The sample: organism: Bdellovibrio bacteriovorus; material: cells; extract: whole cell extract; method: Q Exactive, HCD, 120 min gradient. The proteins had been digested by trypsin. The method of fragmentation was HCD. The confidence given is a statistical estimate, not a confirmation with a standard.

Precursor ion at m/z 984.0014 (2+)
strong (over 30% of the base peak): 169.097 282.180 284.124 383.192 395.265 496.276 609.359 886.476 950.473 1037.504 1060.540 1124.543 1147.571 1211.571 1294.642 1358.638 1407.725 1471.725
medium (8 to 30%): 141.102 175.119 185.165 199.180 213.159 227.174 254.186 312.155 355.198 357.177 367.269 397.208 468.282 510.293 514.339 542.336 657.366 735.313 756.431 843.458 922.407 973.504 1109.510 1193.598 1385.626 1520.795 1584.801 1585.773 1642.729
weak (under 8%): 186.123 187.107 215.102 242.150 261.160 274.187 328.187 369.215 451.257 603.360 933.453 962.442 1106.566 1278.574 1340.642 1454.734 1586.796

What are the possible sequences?
VDPAILFSSSPGEM[+15.9949]FVVR
Estimated confidence: 0.99
Other candidates: -

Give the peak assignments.
175.12: y1, 274.19: y2, 950.47: y8, 1037.50: y9, 1124.54: y10, 1211.57: y11, 1358.64: y12, 1471.73: y13, 1584.80: y14, 215.10: b2, 312.16: b3, 383.19: b4, 496.28: b5, 609.36: b6, 756.43: b7, 843.46: b8, 603.36: y5-CH4SO, 886.48: y8-CH4SO, 933.45: y8-NH3, 973.50: y9-CH4SO, 1060.54: y10-CH4SO, 1147.57: y11-CH4SO, 1294.64: y12-CH4SO, 1407.73: y13-CH4SO, 187.11: a2, 355.20: a4, 468.28: a5, 141.10: internal-PA-CO, 169.10: internal-PA, 199.18: internal-IL-CO, 227.17: internal-IL, 261.16: internal-LF, 282.18: internal-PAI, 284.12: internal-DPA, 395.27: internal-PAIL, 397.21: internal-DPAI, 542.34: internal-PAILF

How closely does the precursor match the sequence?
Theoretical m/z 984.0008; mass error +0.6 ppm.